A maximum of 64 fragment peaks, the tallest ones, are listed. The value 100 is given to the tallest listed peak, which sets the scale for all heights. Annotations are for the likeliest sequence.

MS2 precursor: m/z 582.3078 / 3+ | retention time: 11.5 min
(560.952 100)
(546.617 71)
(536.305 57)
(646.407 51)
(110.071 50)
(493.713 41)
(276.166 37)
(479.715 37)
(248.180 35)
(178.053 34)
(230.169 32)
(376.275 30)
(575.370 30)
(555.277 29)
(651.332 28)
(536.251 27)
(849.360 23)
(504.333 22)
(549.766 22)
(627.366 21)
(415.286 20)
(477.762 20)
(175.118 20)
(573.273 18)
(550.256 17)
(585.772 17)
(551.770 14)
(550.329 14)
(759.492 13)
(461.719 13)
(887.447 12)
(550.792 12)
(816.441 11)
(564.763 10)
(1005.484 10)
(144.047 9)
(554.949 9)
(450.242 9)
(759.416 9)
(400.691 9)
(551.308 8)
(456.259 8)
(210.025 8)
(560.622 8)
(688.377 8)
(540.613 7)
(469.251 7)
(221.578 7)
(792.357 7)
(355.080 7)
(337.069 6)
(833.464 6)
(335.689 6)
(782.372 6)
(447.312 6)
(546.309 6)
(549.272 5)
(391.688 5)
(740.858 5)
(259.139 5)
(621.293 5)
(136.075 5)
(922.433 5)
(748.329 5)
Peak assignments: 376.275 y1 +K(+229.16); 447.312 y2 +A; 504.333 y3 +G; 575.370 y4 +A; 646.407 y5 +A; 759.492 y6 +L; 849.360 b5; 493.713 b6^2 +H; 550.256 b7^2 +L; 585.772 b8^2 +A; 621.293 b9^2 +A; 450.242 internal QHLA; 110.071 immonium H; 230.169 cleaved tag
Top candidate: (+229.16)-DSC(+57.02)EQHLAAGAK(+229.16) (prob. 0.99)
Modified residues: a TMT 6/10/11-plex tag on the N-terminus, carbamidomethylation on C3 and a TMT 6/10/11-plex tag on K12 | Monoisotopic mass: 1743.8980 Da | Precursor error: +2.1 ppm | Species: Oceanidesulfovibrio marinus

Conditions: The sample derives from Oceanidesulfovibrio marinus. Protein cleavage by trypsin. The spectra come from Q Exactive Plus, and fragmentation was by HCD.